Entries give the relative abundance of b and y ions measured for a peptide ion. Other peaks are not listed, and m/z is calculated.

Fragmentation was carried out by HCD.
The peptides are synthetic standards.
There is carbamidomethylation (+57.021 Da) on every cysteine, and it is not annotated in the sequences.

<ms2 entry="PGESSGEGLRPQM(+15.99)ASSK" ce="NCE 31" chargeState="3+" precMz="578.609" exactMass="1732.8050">
<mzs>147.1128 155.0815 234.1448 284.1241 321.1768 371.1561 392.2140 545.7873 598.2888 610.3086 638.8193 644.2522 671.8065 682.3354 707.3250 725.8514 750.8410 764.3607 790.3727 818.8834 970.4589 1090.5674</mzs>
<intensities>9 24 10 18 4 5 1 12 3 2 12 1 1 18 3 40 4 6 33 100 2 1</intensities>
<ann>"y1" "b2" "y2" "b3" "y3" "b4" "y4" "y10(2+)" "b12(2+)" "y11(2+)" "y12(2+)" "b7" "b13(2+)" "y13(2+)" "b14(2+)" "y14(2+)" "b15(2+)" "y7" "y15(2+)" "y16(2+)" "b10" "y10"</ann>
</ms2>

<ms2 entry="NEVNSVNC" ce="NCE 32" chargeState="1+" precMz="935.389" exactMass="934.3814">
<mzs>179.0485 244.0928 293.0914 343.1612 457.2041 544.2361 593.2348</mzs>
<intensities>16 100 69 85 15 29 5</intensities>
<ann>"y1" "b2" "y2" "b3" "b4" "b5" "y5"</ann>
</ms2>

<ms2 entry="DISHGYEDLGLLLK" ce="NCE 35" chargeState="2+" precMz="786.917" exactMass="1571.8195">
<mzs>147.1128 229.1183 260.1969 316.1503 373.2809 453.2092 459.1854 486.3650 510.2307 515.7274 543.3865 544.2382 600.7802 629.3455 656.4705 672.8615 673.2940 729.4036 771.4974 802.3366 900.5400 917.3635 1030.4476 1063.6034 1087.4691 1120.6249 1200.5531 1257.6837 1313.6372 1344.7158</mzs>
<intensities>100 33 95 23 37 22 4 9 27 3 17 12 4 79 28 39 8 11 8 18 11 25 12 13 63 60 50 8 18 5</intensities>
<ann>"y1" "b2" "y2" "b3" "y3" "b4" "b8(2+)" "y4" "b5" "b9(2+)" "y5" "b10(2+)" "b11(2+)" "y11(2+)" "y6" "y12(2+)" "b6" "y13(2+)" "y7" "b7" "y8" "b8" "b9" "y9" "b10" "y10" "b11" "y11" "b12" "y12"</ann>
</ms2>

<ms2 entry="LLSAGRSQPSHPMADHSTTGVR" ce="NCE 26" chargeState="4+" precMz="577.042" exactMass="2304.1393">
<mzs>227.1754 533.3042 562.6107 567.8044 586.2798 591.6214 620.3362 640.9746 654.8093 664.6537 693.6644 731.3590 746.8517 774.8830 843.4125</mzs>
<intensities>11 3 4 3 13 3 4 3 1 5 100 14 1 3 1</intensities>
<ann>"b2" "y5" "b16(3+)" "b11(2+)" "y11(2+)" "b17(3+)" "y6" "y18(3+)" "y12(2+)" "y19(3+)" "y20(3+)" "y21(3+)" "y14(2+)" "b15(2+)" "b16(2+)"</ann>
</ms2>

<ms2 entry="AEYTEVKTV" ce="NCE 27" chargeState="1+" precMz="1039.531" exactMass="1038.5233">
<mzs>201.0870 347.2289 364.1503 446.2973 465.1980 575.3399 594.2406 676.3876 693.3090 821.4039 839.4509 922.4517</mzs>
<intensities>3 51 9 31 13 7 65 9 94 24 20 100</intensities>
<ann>"b2" "y3" "b3" "y4" "b4" "y5" "b5" "y6" "b6" "b7" "y7" "b8"</ann>
</ms2>

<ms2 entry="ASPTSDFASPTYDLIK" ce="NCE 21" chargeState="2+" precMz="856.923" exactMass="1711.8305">
<mzs>147.1128 260.1969 357.1768 373.2809 444.2089 488.3079 559.2358 706.3043 777.3414 777.8879 821.4039 849.4716 864.3734 936.5037 1007.5408 1154.6093 1269.6361 1356.6682 1457.7158 1566.7322</mzs>
<intensities>3 2 3 1 2 2 3 7 8 100 4 14 5 16 10 5 4 4 1 1</intensities>
<ann>"y1" "y2" "b4" "y3" "b5" "y4" "b6" "b7" "b8" "y14(2+)" "y15(2+)" "y7" "b9" "y8" "y9" "y10" "y11" "y12" "y13" "b15"</ann>
</ms2>

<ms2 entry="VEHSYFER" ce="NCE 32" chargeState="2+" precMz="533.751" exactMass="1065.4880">
<mzs>175.1190 229.1183 304.1616 366.1772 419.6957 451.2299 484.2170 614.2933 701.3253 838.3842 967.4268</mzs>
<intensities>14 11 5 16 87 10 14 24 100 38 10</intensities>
<ann>"y1" "b2" "y2" "b3" "y6(2+)" "y3" "y7(2+)" "y4" "y5" "y6" "y7"</ann>
</ms2>

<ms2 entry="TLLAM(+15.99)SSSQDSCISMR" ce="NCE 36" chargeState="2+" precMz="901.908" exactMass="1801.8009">
<mzs>175.1190 215.1390 306.1594 328.2231 393.1915 399.2602 506.2755 666.3062 753.3382 868.3652 996.4237 1083.4558 1170.4878 1257.5198 1404.5552</mzs>
<intensities>21 100 4 30 49 17 17 16 72 35 30 38 48 70 6</intensities>
<ann>"y1" "b2" "y2" "b3" "y3" "b4" "y4" "y5" "y6" "y7" "y8" "y9" "y10" "y11" "y12"</ann>
</ms2>

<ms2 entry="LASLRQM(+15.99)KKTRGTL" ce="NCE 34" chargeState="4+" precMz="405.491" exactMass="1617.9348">
<mzs>132.1019 185.1284 338.2110 402.2585 412.2398 443.9310 446.2722 449.9345 478.9452 496.6207 502.6242 547.3198 617.8561 665.3928 674.3981 675.4148 717.9141 803.5098</mzs>
<intensities>10 10 10 8 2 31 8 8 47 16 100 71 12 8 14 67 18 12</intensities>
<ann>"y1" "b2" "y6(2+)" "y7(2+)" "y10(3+)" "b11(3+)" "y4" "y11(3+)" "y12(3+)" "b13(3+)" "y13(3+)" "y5" "y10(2+)" "b11(2+)" "y11(2+)" "y6" "y12(2+)" "y7"</ann>
</ms2>

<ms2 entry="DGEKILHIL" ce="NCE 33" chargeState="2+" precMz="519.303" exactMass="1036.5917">
<mzs>132.1019 173.0557 245.1860 302.0983 368.7576 382.2449 397.2138 430.1932 453.7558 461.7896 495.3289 543.2773 608.4130 656.3614 736.5080 793.4203 865.5505 906.5043 922.5720</mzs>
<intensities>8 8 32 9 4 17 87 6 12 8 8 16 8 41 9 100 2 2 2</intensities>
<ann>"y1" "b2" "y2" "b3" "y6(2+)" "y3" "b7(2+)" "b4" "b8(2+)" "y8(2+)" "y4" "b5" "y5" "b6" "y6" "b7" "y7" "b8" "y8"</ann>
</ms2>